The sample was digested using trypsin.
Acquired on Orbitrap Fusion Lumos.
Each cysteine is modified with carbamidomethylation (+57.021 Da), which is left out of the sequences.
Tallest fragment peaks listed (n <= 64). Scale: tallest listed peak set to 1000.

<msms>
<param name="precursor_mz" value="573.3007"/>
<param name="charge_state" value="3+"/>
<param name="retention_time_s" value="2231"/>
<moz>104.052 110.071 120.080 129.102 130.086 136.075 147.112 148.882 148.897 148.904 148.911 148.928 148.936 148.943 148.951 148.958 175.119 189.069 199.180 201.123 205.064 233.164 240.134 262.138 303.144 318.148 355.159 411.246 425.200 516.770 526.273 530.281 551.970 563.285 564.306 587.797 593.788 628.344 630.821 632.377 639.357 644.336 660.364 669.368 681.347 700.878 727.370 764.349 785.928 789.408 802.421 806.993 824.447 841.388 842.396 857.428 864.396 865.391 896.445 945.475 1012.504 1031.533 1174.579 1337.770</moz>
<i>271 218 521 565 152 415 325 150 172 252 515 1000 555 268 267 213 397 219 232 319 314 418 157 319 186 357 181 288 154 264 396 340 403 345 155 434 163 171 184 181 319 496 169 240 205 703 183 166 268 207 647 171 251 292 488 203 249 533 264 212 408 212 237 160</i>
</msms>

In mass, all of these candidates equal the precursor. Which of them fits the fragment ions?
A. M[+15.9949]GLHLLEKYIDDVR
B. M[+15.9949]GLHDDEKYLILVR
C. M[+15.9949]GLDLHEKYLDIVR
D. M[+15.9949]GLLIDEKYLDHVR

M[+15.9949]GLLIDEKYLDHVR, listed as D. Matched b and y fragment ions: 5 for A, 5 for B, 5 for C and 13 for D.

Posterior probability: 99%
Identified fragments:
104.052: immonium M
110.071: immonium H
136.075: immonium Y
175.119: y_1
205.064: b_2
318.148: b_3
411.246: y_3
526.273: y_4
530.281: y_8(2+)
551.970: precursor-CH4SO(3+)
587.797: y_9(2+)
639.357: y_5
644.336: y_10(2+)
700.878: y_11(2+)
785.928: y_13(2+)
802.421: y_6
1174.579: y_9